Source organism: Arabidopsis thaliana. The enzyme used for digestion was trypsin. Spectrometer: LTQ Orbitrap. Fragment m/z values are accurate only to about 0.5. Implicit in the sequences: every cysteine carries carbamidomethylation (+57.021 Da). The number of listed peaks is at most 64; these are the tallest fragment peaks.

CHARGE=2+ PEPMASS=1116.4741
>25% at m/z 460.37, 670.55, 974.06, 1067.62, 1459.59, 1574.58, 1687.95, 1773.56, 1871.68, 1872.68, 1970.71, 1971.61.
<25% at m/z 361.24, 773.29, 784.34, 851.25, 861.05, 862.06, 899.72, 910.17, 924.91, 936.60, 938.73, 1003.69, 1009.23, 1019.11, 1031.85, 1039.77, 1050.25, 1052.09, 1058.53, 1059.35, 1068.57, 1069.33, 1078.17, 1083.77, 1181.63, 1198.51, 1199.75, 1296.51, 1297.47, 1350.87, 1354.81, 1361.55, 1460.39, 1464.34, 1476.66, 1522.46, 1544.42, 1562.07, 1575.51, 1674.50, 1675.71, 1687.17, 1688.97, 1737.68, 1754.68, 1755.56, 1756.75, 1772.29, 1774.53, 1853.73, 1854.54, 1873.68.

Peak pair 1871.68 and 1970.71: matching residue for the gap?
The spacing comes out at 99.03. That corresponds to valine (V), residue mass 99.07.

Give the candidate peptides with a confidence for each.
1) AVDAGMLDYDS[Phospho]DDNPIVVDK - secure, 99%

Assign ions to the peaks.
361.24 = y3; 460.37 = y4; 670.55 = y6; 773.29 = b8; 784.34 = y7; 861.05 = y15-98^2; 899.72 = y8; 910.17 = y15^2; 924.91 = y17-98^2; 936.60 = b9; 938.73 = y16^2; 974.06 = y17^2; 1067.62 = precursor-98^2; 1181.63 = y10; 1198.51 = y11-98; 1296.51 = y11; 1297.47 = y11 iso1; 1361.55 = y12-98; 1459.59 = y12; 1460.39 = y12 iso1; 1476.66 = y13-98; 1544.42 = b14-18; 1574.58 = y13; 1575.51 = y13 iso1; 1687.95 = y14; 1688.97 = y14 iso1; 1754.68 = b16-18; 1755.56 = b16-17; 1756.75 = b16-17 iso1; 1773.56 = b17-98; 1774.53 = b17-98 iso1; 1853.73 = b17-18; 1854.54 = b17-18 iso1; 1871.68 = b17; 1872.68 = b17 iso1; 1970.71 = b18; 1971.61 = b18 iso1